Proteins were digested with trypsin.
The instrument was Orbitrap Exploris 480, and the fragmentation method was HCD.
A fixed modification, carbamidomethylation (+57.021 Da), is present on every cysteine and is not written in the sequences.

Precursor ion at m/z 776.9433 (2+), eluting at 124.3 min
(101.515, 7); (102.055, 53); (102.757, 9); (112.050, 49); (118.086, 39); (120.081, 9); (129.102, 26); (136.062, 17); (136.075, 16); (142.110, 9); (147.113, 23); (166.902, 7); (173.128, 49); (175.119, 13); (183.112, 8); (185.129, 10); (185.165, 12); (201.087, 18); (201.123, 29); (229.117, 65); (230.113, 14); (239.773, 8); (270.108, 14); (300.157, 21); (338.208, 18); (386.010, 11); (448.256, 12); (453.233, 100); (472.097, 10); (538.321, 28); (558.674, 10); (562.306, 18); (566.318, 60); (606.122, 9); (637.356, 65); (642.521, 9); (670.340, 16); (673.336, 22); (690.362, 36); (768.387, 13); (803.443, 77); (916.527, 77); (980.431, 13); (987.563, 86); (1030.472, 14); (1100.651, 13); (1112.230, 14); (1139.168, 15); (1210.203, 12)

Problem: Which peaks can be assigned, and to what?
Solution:
  147.113 y1
  448.256 y4
  562.306 y5
  690.362 y6
  803.443 y7
  916.527 y8
  987.563 y9
  1100.651 y10
  338.208 b3
  453.233 b4
  566.318 b5
  637.356 b6
  129.102 y1-H2O
  673.336 y6-NH3
  538.321 a5
  185.129 int(LA)
  201.123 int(ID-CO)
  229.117 int(ID)
  300.157 int(DLA)

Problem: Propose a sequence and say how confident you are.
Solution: (-17.03)-QLIDLALLQNGMLK
Assignment confidence: high, 99%